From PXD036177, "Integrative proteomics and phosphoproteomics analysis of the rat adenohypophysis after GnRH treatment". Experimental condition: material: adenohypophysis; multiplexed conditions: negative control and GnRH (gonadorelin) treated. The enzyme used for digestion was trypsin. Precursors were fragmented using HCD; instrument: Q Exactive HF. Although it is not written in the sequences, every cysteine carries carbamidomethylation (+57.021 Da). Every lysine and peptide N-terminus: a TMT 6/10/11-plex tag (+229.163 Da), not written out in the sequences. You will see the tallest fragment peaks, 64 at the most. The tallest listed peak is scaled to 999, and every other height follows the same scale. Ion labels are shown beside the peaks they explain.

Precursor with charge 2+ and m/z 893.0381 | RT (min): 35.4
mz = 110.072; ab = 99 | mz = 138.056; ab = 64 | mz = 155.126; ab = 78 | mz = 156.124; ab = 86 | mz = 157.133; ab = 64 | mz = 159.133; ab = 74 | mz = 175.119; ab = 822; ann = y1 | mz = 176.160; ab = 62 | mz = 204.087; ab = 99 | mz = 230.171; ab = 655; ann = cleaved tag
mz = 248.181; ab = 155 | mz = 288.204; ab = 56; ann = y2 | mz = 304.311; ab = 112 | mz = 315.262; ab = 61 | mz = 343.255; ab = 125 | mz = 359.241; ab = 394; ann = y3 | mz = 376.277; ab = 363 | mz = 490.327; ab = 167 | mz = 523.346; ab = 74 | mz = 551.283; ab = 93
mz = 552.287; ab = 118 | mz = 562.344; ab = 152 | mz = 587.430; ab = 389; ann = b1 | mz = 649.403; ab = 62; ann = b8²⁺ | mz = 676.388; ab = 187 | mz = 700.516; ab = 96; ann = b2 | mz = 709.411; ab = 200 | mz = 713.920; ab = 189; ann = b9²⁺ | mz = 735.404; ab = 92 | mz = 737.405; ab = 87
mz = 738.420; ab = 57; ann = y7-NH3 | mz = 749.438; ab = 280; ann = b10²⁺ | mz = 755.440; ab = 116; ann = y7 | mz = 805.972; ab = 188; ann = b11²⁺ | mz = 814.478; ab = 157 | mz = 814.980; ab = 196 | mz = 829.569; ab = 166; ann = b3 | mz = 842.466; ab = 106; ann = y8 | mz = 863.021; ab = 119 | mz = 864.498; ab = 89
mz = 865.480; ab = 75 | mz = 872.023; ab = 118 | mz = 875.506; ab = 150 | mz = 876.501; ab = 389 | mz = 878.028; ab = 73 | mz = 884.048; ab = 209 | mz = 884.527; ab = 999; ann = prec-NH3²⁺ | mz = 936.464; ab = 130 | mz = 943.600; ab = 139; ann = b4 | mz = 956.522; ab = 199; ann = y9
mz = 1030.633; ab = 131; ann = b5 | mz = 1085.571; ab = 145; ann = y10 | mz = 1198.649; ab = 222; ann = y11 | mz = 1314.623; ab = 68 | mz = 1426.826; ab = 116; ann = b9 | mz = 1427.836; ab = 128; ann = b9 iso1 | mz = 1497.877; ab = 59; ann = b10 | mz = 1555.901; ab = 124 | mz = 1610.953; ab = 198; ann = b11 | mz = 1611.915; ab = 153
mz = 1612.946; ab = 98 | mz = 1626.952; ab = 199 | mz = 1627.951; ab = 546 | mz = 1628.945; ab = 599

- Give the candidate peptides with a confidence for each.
  KLENSPLGEALR
Confidence in the match: 0.99

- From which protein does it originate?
  OCIA domain-containing protein 1 (Ociad1, Q5XIG4), residues 104 to 115.

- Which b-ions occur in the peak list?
  b1, b2, b3, b4, b5, b8, b9, b10 and b11.

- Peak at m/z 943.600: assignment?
  Identity of m/z 943.600: b4 - the first 4 residues (KLEN), charge 1+.

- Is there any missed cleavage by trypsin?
  1 altogether: after K1.